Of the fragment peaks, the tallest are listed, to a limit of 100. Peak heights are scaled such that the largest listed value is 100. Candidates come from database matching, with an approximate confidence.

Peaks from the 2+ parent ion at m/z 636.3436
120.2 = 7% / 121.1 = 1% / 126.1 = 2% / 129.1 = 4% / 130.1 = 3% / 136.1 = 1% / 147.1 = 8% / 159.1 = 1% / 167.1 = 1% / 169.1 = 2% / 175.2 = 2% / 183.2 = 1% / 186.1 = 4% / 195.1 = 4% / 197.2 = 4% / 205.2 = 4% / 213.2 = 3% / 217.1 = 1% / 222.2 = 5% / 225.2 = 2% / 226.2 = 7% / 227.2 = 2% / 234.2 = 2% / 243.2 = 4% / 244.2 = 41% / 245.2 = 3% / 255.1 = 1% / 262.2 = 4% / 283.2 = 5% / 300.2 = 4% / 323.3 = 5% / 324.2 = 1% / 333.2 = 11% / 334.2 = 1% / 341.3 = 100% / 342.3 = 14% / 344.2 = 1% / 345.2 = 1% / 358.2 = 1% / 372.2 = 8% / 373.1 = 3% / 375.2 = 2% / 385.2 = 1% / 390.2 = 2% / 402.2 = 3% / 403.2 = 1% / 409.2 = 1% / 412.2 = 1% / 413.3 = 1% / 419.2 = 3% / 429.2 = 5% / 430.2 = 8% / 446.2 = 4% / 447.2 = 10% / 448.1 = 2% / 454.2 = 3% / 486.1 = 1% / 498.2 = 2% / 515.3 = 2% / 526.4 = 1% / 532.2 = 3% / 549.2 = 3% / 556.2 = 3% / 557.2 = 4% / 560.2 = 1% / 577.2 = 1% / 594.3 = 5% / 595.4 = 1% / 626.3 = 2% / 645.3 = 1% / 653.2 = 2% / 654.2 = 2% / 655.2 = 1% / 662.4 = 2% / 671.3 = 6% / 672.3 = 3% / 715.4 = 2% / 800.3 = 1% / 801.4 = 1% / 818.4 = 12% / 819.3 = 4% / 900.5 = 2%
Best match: (-17.03)-QIFGQNFIPPK (confidence 99%)
Modifications: ammonia loss on the N-terminus | Elemental formula: C62H90N14O15 | Precursor error: +1.3 ppm | Protein: Plasma membrane calcium-transporting ATPase 2 (Atp2b2, Q9R0K7) | Neutral mass: 1270.673 Da | Order not fixed by the main ion series: Q1-F3
Assigned peaks: [(147.1, "y1"), (244.2, "y2"), (341.3, "y3"), (454.2, "y4"), (900.5, "y8"), (372.2, "b3"), (429.2, "b4"), (557.2, "b5"), (671.3, "b6"), (818.4, "b7"), (129.1, "y1-H2O"), (226.2, "y2-H2O"), (323.3, "y3-H2O"), (654.2, "b6-NH3"), (197.2, "a2"), (120.2, "Imm-F"), (655.2, "b6-NH3 isotope"), (672.3, "b6 isotope"), (819.3, "b7 isotope")]

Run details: The sample derives from Mus musculus. Conditions of this sample: material: spinal cord lysate; extract: SDS-PAGE gel slice, in-gel trypsin digest. Measured on Orbitrap Fusion Lumos. Fragment masses are of low resolution, good to about 0.5 m/z.